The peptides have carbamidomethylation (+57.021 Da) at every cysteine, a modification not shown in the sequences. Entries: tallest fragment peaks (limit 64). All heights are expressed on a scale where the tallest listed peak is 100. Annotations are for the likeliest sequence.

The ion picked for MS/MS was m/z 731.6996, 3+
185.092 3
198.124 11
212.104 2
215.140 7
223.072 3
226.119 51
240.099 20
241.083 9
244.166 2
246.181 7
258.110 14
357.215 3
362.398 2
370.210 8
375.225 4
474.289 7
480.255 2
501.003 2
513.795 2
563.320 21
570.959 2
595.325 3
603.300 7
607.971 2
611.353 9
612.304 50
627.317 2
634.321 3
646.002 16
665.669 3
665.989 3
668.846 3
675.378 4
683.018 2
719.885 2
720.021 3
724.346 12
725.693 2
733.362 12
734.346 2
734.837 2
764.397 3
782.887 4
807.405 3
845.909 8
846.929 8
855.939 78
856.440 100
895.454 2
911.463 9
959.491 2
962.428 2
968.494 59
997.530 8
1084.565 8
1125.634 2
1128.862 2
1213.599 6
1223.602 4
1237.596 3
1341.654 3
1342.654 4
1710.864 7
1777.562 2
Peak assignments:
- 185.092: PS internal
- 198.124: QP-28 internal
- 226.119: QP internal
- 240.099: b2-18
- 241.083: b2-17
- 246.181: y2
- 258.110: b2
- 357.215: y3-18
- 370.210: PSGK internal
- 375.225: y3
- 474.289: y4
- 611.353: y5
- 646.002: y18(3+)
- 725.693: parent-18(3+)
- 807.405: y15(2+)
- 846.929: y16-18(2+)
- 855.939: y16(2+)
- 856.440: y16(2+) 13C
- 911.463: y17-17(2+)
- 959.491: y18-18(2+)
- 968.494: y18(2+)
- 997.530: y9
- 1084.565: y10
- 1213.599: y11
- 1341.654: y12
- 1342.654: y12 13C
- 1710.864: y16
Possible sequences:
1. EQPQPSGKQESGSEIHVEVK | 99%
PTMs: none | Molecular formula: C92H149N27O35 | Precursor error: +2.7 ppm | Protein: Proliferation marker protein Ki-67 (MKI67, P46013) | Taxon: Homo sapiens

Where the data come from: The sample derives from Homo sapiens. Sample conditions: treatment: SP1 motif DNA; method: label-free; reduction/alkylation: TCEP and MMTS. Proteins were cut into peptides with trypsin. Fragmentation technique: HCD.